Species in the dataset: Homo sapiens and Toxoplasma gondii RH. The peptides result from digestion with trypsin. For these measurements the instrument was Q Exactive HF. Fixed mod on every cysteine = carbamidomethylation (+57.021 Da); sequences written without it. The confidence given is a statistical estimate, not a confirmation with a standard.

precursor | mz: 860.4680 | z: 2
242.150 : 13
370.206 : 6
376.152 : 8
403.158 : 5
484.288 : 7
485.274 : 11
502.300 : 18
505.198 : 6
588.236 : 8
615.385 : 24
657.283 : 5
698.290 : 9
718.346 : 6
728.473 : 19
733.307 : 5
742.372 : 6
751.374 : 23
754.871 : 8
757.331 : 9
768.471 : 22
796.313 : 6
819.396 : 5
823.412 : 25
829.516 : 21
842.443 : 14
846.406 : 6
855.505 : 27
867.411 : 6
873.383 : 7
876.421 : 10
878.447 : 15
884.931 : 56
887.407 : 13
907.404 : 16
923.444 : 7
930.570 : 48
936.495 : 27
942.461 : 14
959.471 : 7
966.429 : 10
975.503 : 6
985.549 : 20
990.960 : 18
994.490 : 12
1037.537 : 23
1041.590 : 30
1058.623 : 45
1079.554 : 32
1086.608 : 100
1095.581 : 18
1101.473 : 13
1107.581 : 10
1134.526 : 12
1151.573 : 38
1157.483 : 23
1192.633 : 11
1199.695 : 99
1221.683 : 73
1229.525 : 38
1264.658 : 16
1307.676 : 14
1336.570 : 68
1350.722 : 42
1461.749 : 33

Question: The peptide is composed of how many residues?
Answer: It contains 15 residues.

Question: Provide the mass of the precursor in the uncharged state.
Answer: Neutral mass: 1718.921 Da; formula: (m/z − 1.00728) × 2.

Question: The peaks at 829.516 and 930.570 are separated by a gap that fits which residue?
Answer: Peak-to-peak difference 101.054; matches threonine (T), residue mass 101.048.

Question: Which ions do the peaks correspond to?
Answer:
1221.683  y10
930.570  y8
1058.623  y9
1350.722  y11
1461.749  y12-NH3
1041.590  y9-NH3
615.385  y5
829.516  y7
728.473  y6
502.300  y4
242.150  b3
485.274  y4-NH3
484.288  y4-H2O
370.206  b4

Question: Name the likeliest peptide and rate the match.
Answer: GAIQEYQTTLLQQVK [confident]

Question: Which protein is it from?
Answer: Dynein heavy chain, cytoplasmic (TGVEG_294550, A0A125YWN6, Toxoplasma gondii), residues 625 to 639 (shared; other genes: 1).

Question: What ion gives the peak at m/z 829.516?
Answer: m/z 829.516 is y7: the last 7 residues (TLLQQVK), charge 1+.

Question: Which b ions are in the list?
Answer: b3 and b4.